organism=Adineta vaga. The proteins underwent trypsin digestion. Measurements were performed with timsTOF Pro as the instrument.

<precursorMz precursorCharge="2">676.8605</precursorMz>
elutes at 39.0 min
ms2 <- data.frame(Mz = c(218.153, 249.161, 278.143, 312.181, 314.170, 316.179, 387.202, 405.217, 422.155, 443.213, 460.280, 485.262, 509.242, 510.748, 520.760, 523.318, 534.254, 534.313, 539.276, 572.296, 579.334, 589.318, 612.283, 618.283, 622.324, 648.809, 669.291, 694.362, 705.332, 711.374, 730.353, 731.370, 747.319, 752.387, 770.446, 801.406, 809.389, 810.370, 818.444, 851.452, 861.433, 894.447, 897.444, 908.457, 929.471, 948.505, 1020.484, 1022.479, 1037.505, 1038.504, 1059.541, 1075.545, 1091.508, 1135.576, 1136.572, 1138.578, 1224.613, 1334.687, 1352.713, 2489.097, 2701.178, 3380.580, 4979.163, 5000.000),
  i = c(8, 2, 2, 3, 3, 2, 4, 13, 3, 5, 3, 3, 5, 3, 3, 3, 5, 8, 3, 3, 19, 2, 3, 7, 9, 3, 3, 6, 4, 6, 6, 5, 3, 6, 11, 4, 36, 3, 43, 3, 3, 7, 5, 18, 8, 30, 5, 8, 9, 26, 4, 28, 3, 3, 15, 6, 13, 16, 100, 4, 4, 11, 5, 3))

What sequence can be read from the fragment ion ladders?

Charge 2+ and m/z 676.8605 put the neutral mass of the precursor at 1351.706 Da.

The y series goes from the C-terminus, and its starting value is water plus a proton (19.018):
y2 218.153: +199.135 = a gap consistent with A + K
y4 460.280: +242.127 = a gap consistent with E + L/I, or K + N
y5 589.318: +129.038 = E
y6 752.387: +163.069 = Y
y7 851.452: +99.065 = V
y8 948.505: +97.053 = P
y10 1224.613: +276.108 = a gap consistent with E + F
Last y -> MH+ (whole peptide): 128.10 = K

b series (read from the N-terminus; start 1.007, a proton):
b ion 405.217: +404.210 = a gap of unknown composition
b ion 1022.479: +617.262 = a gap of unknown composition
b ion 1135.576: +113.097 = L/I
The gap from the last b ion to the whole peptide (MH+, less water) is 199.13, which corresponds to a gap consistent with A + K

From b 1022.479, y 460.280 and the neutral mass: 129.04 = E

From these steps alone: K[gap 276.108]PVYEEL[gap 199.135]. Any L could be I.

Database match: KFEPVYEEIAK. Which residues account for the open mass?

The gap of 276.108 is FE, calculated 276.111.
The gap of 199.135 is AK, calculated 199.132.
Its calculated mass is 1351.702 Da, and the precursor gives 1351.706.

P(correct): 99%
Fragment matches: {"218.153": "y2", "460.280": "y4", "589.318": "y5", "752.387": "y6", "851.452": "y7", "948.505": "y8", "539.276": "y9(2+)", "1224.613": "y10", "405.217": "b3", "1022.479": "b8", "1135.576": "b9", "572.296": "y5-NH3", "1059.541": "y9-H2O", "387.202": "b3-H2O", "1352.713": "prec"}